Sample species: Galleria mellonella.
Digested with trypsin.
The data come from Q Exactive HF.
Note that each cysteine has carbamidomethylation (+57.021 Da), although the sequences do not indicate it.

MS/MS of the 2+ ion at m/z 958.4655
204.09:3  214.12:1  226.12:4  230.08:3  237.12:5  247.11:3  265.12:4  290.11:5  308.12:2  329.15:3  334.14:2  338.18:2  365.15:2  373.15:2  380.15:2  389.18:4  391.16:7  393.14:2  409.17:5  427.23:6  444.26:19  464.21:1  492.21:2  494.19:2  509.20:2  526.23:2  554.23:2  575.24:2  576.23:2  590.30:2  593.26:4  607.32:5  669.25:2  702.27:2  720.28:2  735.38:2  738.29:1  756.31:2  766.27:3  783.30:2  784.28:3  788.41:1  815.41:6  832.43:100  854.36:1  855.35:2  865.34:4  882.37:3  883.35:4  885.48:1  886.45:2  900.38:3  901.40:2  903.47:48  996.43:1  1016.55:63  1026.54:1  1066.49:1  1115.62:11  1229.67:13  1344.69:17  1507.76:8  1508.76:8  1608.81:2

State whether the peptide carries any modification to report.
No, none.

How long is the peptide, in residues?
17 residues in total.

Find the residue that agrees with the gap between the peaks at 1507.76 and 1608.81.
The distance between the peaks is 101.05, which fits the residue mass of threonine (T), 101.05.

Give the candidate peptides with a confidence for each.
{"GSYTYDNVLAPQYPTAR": "very high"}

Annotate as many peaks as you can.
214.12 internal NV, 226.12 internal PQ, 230.08 internal DN, 237.12 internal YT-CO, 247.11 internal YT-H2O, 265.12 internal YT, 290.11 b3-H2O, 308.12 b3, 329.15 internal DNV, 380.15 internal TYD, 389.18 internal PQY, 391.16 b4-H2O, 393.14 internal YDN, 409.17 b4, 427.23 y4-NH3, 444.26 y4, 492.21 internal YDNV, 494.19 internal TYDN, 554.23 b5-H2O, 590.30 y5-NH3, 607.32 y5, 669.25 b6-H2O, 735.38 y6, 783.30 b7-H2O, 784.28 b7-NH3, 815.41 y7-NH3, 832.43 y7, 882.37 b8-H2O, 883.35 b8-NH3, 886.45 y15++, 900.38 b8, 903.47 y8, 996.43 b9-NH3, 1016.55 y9, 1066.49 b10-H2O, 1115.62 y10, 1229.67 y11, 1344.69 y12, 1507.76 y13, 1508.76 y13 iso1, 1608.81 y14

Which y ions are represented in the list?
y4, y5, y6, y7, y8, y9, y10, y11, y12, y13, y14 and y15.

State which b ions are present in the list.
b3, b4 and b8.

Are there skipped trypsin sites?
No missed sites.